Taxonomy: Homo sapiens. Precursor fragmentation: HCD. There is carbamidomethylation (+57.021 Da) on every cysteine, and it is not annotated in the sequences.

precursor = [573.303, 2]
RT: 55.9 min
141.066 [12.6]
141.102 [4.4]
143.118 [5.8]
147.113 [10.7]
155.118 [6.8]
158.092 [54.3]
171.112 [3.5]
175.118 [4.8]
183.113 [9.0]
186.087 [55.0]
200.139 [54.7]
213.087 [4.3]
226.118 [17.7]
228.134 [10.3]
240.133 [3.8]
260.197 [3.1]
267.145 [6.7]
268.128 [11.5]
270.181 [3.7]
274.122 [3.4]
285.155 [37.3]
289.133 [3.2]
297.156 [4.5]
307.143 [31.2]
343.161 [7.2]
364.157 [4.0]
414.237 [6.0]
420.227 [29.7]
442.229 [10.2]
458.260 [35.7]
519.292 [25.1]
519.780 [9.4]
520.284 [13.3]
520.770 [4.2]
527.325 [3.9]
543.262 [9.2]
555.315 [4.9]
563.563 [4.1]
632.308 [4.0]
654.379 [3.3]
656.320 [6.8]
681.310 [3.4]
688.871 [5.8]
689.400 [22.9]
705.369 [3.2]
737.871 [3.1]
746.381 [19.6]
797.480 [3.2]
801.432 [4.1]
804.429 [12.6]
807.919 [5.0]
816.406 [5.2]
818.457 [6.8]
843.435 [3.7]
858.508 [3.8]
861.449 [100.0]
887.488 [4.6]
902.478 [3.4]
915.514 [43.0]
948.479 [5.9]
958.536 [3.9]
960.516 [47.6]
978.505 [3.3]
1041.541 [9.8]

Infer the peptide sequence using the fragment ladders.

Neutral mass 1144.591 Da (precursor m/z 573.303, 2+).

y ladder from the C-terminus, baseline water + proton = 19.018:
y1 147.113: +128.095 = K
y2 307.143: +160.030 = C(+57.02)
y3 420.227: +113.084 = L/I
y4 519.292: +99.065 = V
y6 689.400: +170.108 = a gap (could be A + V, or G + L/I, in either order)
y7 804.429: +115.029 = D
y8 861.449: +57.020 = G
y9 960.516: +99.067 = V
How far from the last y ion to MH+? 185.08 = a gap (could be A + N, or G + Q, in either order)

b ladder from the N-terminus, baseline proton = 1.007:
b2 186.087: +185.080 = a gap (could be A + N, or G + Q, in either order)
b3 285.155: +99.068 = V

What the steps support is [185.080]VGD[170.108]VLCK; they leave the rest open. I and L are not distinguished.

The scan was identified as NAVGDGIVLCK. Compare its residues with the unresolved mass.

NA weighs 185.080, for the gap of 185.080.
GI weighs 170.106, for the gap of 170.108.
Peptide mass: 1144.591 Da (calculated).

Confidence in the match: very high, 99%
Fragment assignments: 143.12 int(AV-CO); 147.11 y1; 158.09 a2; 171.11 int(AV); 186.09 b2; 228.13 int(AVG); 267.15 b3-H2O; 268.13 b3-NH3; 270.18 int(GIV); 274.12 int(LC); 285.16 b3; 289.13 y2-H2O; 307.14 y2; 343.16 int(AVGD); 420.23 y3; 519.29 y4; 689.40 y6; 804.43 y7; 843.44 y8-H2O; 861.45 y8; 960.52 y9